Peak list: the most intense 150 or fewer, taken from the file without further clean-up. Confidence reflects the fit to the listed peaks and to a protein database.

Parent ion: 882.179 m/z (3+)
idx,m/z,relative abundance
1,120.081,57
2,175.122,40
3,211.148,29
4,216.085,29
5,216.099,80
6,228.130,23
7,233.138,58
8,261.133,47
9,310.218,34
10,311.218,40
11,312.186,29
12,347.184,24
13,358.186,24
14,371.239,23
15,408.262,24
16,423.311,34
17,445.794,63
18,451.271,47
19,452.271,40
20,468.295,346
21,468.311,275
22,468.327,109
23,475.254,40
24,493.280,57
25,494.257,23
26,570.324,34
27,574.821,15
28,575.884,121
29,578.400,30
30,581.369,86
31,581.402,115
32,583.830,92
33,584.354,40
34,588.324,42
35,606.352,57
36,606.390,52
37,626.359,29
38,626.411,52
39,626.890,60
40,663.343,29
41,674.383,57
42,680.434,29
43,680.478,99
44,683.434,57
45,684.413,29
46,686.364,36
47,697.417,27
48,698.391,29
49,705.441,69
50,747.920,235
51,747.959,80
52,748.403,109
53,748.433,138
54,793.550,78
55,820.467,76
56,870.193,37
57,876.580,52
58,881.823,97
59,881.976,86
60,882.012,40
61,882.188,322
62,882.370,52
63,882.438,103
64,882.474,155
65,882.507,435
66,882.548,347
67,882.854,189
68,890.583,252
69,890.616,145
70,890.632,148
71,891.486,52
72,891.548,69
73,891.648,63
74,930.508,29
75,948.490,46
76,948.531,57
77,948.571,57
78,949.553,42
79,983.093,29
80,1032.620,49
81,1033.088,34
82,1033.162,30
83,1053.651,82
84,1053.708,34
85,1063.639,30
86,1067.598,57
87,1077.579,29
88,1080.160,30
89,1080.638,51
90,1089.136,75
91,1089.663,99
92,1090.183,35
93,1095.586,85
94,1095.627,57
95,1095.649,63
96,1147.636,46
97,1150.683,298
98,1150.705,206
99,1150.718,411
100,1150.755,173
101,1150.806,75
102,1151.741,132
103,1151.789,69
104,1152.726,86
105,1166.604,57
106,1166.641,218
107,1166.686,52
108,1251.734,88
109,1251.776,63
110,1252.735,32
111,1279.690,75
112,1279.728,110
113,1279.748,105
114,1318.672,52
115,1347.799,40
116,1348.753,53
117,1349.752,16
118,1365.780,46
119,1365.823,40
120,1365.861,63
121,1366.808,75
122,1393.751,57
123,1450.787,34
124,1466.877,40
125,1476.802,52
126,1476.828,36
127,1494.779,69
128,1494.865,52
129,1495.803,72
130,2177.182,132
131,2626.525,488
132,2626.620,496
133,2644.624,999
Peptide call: ELLHLVDAGFAINTPYPLVLPPVR
Estimated confidence: 98%
Modified residues: none; Chemical formula: C126H198N30O32; Explained intensity: 27%; Bonds covered: 19 of 23; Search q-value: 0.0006; Protein: Cytosolic phospholipase A2 gamma (Pla2g4c, Q64GA5); Position in protein: 411-434; Protein's organism: Mus musculus
Peak annotations: 468.295 y4; 890.583 y8; 747.920 b14(2+); 1150.705 y10; 748.433 b14(2+) iso1; 2177.182 b20; 583.830 b11(2+); 1251.734 y11; 581.369 y5; 1095.586 b10; 1053.651 y9; 793.550 y7; 820.467 b7; 1089.136 b20(2+); 1279.690 b12; 1495.803 b14 iso1; 705.441 b6; 1494.779 b14; 445.794 y8(2+); 493.280 b4; 120.081 imm. F; 606.352 b5; 674.383 y12-18(2+); 948.531 b9; 1067.598 y20-18(2+); 1166.604 b11; 1393.751 b13; 1348.753 y12-17; 1476.802 b14-18; 891.486 b8; 451.271 y4-17; 1365.780 y12; 175.122 y1; 475.254 b4-18; 1347.799 y12-18; 310.218 int PLV; 570.324 int PYPLV; 1252.735 y11 iso1; 680.434 y6; 930.508 b9-18; 1077.579 b10-18; 626.359 y11(2+); 371.239 y3; 1349.752 y12-17 iso1; 574.821 b11-18(2+)

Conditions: Sample source (organism): Mus musculus. The study asks how a p300 S89A knock-in point mutation, which shifts beta-catenin coactivator usage from p300 to CBP, changes the mouse intestine. Global label-free proteomics of intestinal tissue compared S89A knock-in mice with wild type mice. Cleaved with trypsin. Note that the instrument was TripleTOF 5600.